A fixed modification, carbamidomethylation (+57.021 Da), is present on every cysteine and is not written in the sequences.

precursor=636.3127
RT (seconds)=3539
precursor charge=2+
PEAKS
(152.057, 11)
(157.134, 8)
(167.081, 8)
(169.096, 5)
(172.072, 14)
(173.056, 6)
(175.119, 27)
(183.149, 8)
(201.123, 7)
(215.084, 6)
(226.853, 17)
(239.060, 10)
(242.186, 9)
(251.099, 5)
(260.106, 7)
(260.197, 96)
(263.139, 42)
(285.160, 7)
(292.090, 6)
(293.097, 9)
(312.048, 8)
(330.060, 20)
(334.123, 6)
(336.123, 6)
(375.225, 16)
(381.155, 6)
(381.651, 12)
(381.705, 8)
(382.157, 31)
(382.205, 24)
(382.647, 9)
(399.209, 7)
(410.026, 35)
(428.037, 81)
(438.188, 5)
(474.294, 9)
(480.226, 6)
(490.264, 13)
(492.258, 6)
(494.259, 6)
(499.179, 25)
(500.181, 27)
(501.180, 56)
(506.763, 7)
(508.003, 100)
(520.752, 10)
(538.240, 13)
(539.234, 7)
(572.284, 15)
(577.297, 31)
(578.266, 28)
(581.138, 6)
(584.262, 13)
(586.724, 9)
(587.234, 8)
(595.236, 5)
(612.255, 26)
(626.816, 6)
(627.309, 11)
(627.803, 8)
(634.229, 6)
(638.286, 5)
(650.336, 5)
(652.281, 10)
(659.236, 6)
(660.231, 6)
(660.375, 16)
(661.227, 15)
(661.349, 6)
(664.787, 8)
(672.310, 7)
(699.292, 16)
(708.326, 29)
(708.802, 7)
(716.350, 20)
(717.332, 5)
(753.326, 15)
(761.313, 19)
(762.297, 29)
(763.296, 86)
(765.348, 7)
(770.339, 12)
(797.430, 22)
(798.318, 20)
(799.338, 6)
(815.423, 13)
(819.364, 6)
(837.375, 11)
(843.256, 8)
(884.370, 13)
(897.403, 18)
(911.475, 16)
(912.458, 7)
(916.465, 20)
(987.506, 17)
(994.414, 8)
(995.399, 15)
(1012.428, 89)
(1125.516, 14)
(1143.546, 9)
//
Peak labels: 242.186 (y2-18) | 260.106 (b3) | 260.197 (y2) | 375.225 (y3) | 438.188 (int(NHW)) | 474.294 (y4) | 506.763 (y8^2) | 538.240 (int(HWVD)) | 539.234 (int(TNHW)) | 572.284 (y9^2) | 584.262 (a6) | 612.255 (b6) | 627.309 (p-18^2) | 627.803 (p-17^2) | 660.375 (y5) | 797.430 (y6) | 897.403 (b8) | 911.475 (y7) | 994.414 (b9-18) | 995.399 (b9-17) | 1012.428 (b9) | 1125.516 (b10)
Likeliest peptide: GAMTNHWVDIK
P(correct): 0.99
Elemental formula: C56H86N16O16S | Theoretical neutral mass: 1270.6128 Da | Cleavages seen: 9 of 10 | Observed mass: 1270.611 Da

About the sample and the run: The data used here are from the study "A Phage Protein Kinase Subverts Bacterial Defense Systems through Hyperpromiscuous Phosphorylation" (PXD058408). Source organism: Escherichia coli. The proteins had been digested by trypsin. Fragmentation was done with HCD.